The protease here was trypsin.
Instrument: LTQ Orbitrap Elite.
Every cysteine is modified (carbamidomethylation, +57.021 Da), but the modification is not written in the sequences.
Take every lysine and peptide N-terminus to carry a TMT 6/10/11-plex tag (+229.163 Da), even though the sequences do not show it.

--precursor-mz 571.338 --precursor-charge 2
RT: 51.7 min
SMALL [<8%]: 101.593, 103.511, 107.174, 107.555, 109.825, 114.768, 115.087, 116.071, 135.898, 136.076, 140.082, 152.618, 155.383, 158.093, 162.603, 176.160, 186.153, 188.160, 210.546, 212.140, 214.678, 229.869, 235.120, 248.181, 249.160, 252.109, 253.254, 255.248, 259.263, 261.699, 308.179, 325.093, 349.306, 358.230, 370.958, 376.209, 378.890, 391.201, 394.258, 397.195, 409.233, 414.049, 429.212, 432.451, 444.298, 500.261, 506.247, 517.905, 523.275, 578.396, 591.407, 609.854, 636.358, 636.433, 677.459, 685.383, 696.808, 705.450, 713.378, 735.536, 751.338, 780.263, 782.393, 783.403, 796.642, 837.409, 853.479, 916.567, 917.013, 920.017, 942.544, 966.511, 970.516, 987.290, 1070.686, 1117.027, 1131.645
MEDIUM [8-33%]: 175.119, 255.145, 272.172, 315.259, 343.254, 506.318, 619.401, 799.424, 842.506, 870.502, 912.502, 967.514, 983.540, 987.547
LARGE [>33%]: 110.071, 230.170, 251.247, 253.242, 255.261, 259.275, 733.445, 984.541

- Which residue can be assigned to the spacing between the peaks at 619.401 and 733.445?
  The gap amounts to 114.044; the matching residue is asparagine (N) at residue mass 114.043.

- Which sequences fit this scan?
  #1 IYINHPR (99%)

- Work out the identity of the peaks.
  110.071 [immonium H], 136.076 [immonium Y], 158.093 [y1-NH3], 175.119 [y1], 230.170 [tag ion], 255.145 [y2-NH3], 272.172 [y2], 315.259 [a1], 343.254 [b1], 391.201 [int YIN], 409.233 [y3], 506.247 [y4-NH3], 506.318 [b2], 523.275 [y4], 591.407 [a3], 619.401 [b3], 636.358 [y5], 705.450 [a4], 733.445 [b4], 782.393 [y6-NH3], 799.424 [y6], 842.506 [a5], 853.479 [b5-NH3], 870.502 [b5]

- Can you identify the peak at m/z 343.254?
  The signal at m/z 343.254 is annotated b1: the first residue (I), charge 1+.

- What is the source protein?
  C1q domain-containing protein (MGAL_10B019165, A0A8B6CXW5), residues 155 to 161; the same sequence is also encoded elsewhere (other genes: 3).